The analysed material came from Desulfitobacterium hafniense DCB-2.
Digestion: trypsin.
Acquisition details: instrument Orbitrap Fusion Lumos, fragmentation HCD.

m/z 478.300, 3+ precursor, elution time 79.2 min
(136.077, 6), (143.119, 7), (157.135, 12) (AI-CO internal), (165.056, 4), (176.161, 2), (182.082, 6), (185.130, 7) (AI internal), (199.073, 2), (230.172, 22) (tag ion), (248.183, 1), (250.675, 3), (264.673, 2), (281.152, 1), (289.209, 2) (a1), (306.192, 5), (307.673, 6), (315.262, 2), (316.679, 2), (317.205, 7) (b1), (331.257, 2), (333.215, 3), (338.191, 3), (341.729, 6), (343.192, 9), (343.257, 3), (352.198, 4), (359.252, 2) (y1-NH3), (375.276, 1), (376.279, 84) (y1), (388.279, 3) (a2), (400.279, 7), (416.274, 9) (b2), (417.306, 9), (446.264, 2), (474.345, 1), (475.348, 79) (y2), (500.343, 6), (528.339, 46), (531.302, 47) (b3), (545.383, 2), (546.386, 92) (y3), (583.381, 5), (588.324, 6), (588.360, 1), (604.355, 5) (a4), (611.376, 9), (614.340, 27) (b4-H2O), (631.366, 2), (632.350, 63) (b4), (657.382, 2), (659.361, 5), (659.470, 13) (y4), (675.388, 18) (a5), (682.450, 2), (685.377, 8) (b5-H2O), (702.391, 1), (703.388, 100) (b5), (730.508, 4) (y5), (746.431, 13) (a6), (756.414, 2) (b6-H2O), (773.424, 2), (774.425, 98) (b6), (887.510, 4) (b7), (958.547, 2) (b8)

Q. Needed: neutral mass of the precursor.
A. Neutral mass = 3 × (m/z − 1.00728) = 1431.878 Da.

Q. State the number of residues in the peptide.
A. 10 amino acid residues.

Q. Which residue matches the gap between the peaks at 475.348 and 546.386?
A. The gap comes to 71.038. The residue that fits is alanine (A), residue mass 71.037.

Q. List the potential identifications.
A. [TMT6plex]-SVDTAAIAVK[TMT6plex], confident

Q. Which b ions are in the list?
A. b1, b2, b3, b4, b5, b6, b7 and b8.

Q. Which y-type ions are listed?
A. y1, y2, y3, y4 and y5.